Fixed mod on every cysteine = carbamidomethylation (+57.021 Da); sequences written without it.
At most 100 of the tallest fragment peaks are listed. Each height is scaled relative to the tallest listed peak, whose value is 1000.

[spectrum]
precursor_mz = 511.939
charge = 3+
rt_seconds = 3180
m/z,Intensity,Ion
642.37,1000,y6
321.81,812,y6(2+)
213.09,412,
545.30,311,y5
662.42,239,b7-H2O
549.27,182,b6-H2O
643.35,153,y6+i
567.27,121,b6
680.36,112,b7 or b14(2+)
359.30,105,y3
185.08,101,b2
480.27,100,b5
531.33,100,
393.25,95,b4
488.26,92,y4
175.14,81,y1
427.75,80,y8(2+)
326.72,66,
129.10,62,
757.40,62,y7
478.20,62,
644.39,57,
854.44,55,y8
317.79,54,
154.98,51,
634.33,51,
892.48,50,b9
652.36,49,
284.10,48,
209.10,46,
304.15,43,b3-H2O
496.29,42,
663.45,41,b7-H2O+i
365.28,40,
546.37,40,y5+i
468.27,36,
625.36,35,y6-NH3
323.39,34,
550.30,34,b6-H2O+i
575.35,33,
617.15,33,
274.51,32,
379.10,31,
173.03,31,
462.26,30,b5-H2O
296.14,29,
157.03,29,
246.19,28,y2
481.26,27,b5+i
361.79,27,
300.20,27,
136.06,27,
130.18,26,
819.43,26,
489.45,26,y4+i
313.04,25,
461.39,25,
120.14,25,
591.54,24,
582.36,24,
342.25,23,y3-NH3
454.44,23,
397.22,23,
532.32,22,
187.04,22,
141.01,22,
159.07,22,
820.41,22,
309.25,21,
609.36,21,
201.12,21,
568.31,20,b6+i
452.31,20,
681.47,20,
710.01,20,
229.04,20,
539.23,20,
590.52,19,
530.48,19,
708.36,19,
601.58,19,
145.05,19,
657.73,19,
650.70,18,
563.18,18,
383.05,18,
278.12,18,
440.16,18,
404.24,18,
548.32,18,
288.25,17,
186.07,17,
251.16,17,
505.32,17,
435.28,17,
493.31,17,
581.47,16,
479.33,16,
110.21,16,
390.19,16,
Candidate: AIHASSLPDPGELAR, 99%
PTMs: none
Chemical formula: C66H108N20O22
Monoisotopic mass: 1532.7947 Da
Intensity explained: 63%
Bond coverage: 12 of 14
From protein: DNA polymerase III subunit gamma/tau (dnaX, A0ABU5LRI1)
Order not fixed by the main ion series: A1-I2, H3-A4

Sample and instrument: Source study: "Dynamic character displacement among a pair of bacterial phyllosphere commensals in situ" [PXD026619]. The study's record names Rhizobium sp. Leaf68 and Sphingomonas sp. Leaf257. The digestion used trypsin. The measurements used Orbitrap Fusion as the mass spectrometer and HCD for fragmentation. MS2 resolution: low (0.5 m/z tolerance).